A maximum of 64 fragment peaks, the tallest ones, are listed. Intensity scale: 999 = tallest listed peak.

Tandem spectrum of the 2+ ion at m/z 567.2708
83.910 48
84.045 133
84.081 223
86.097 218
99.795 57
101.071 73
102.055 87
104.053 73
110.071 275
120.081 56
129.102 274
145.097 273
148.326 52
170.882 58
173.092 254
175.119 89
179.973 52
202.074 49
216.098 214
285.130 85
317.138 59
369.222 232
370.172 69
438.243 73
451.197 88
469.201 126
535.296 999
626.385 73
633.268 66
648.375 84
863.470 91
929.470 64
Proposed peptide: TASQLPS(ph)PPR, 99%
Monoisotopic mass: 1132.5278 Da
Error: -0.7 ppm
Measured neutral mass: 1132.527 Da
Residues whose order the peaks leave open: T1-A2, S3-L5, P6-S7
Identified fragments:
84.05	Imm-Q-NH3
86.10	Imm-L/I
101.07	Imm-Q
145.10	a2
173.09	b2
175.12	y1
216.10	internal-SQ
317.14	y5++
369.22	y3
370.17	b4-H2O
438.24	y4-H3PO4
535.30	y5-H3PO4
633.27	y5
648.38	y6-H3PO4
863.47	y8-H3PO4

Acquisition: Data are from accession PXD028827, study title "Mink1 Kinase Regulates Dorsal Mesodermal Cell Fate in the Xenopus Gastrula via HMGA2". The biological material was derived from Xenopus tropicalis. MS/MS acquired on LTQ Orbitrap Elite.